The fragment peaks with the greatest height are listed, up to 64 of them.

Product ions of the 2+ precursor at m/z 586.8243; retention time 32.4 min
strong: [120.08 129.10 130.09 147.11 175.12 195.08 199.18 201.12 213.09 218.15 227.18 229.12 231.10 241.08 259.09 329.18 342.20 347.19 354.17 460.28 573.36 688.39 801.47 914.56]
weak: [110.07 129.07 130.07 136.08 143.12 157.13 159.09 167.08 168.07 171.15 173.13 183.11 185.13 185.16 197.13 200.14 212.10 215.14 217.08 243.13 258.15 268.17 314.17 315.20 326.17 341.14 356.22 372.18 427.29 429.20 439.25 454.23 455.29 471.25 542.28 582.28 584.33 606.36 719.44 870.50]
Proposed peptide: EELLDLIEAK
Reliability: very strong
Modifications: none
Elemental formula: C52H89N11O19
Matched intensity: 72%
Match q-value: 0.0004
Interpreted peaks: 129.10 -> y1-H2O, 130.09 -> y1-NH3, 147.11 -> y1, 199.18 -> internal LL-CO, 200.14 -> y2-H2O, 201.12 -> y2-NH3, 215.14 -> internal EL-CO, 218.15 -> y2, 227.18 -> internal LL, 229.12 -> internal LD, 231.10 -> a2, 241.08 -> b2-H2O, 243.13 -> internal EL, 259.09 -> b2, 314.17 -> internal IEA, 329.18 -> y3-H2O, 342.20 -> internal LLD, 347.19 -> y3, 354.17 -> b3-H2O, 356.22 -> internal ELL, 372.18 -> b3, 455.29 -> internal LLDL, 460.28 -> y4, 471.25 -> internal ELLD, 573.36 -> y5, 582.28 -> b5-H2O, 688.39 -> y6, 801.47 -> y7, 914.56 -> y8

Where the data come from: The protein sample was treated with trypsin for digestion. Acquisition was done on Q Exactive.